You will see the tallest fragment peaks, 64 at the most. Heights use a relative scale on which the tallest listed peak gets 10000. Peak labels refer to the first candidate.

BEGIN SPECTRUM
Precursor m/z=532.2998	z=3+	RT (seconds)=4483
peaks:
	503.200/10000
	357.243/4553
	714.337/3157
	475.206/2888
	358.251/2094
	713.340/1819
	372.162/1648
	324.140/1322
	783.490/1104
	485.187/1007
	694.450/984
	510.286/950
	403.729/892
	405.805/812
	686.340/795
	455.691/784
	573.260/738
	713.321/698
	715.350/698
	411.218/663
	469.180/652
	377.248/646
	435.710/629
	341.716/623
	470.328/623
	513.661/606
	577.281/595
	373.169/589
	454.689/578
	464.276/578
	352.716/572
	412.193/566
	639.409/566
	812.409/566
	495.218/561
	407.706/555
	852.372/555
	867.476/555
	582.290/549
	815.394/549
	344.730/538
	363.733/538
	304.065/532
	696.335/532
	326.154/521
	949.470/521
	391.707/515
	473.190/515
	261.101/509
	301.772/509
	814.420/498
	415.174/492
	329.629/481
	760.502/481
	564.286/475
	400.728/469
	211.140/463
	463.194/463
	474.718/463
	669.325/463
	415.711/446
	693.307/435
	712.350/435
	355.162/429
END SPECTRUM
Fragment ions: 357.243 = y3 +PLK | 470.328 = y4 +I | 783.490 = y7 +AEL | 372.162 = b3 +HSF | 503.200 = b4 +M | 713.340 = b6 +PI | 812.409 = b7 +V | 694.450 = y6-H2O | 485.187 = b4-H2O | 475.206 = a4 | 463.194 = int(SFMP) | 510.286 = int(PIVAE)
Assignment: HSFMPIVAELIPLK - high, 90%
Chemical formula: C76H123N17O18S
Theoretical neutral mass: 1593.8953 Da
Mass error: -11.1 ppm
Explained intensity: 44%
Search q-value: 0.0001
Neutral mass: 1593.878 Da
Residues the ladder does not order: H1-F3, P5-I6, A8-L10, P12-K14

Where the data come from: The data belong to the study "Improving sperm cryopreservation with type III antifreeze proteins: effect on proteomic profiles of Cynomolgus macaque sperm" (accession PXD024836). Recorded for this sample: organism: Macaca fascicularis; material: sperm. Protein cleavage by trypsin. For these measurements the instrument was timsTOF Pro.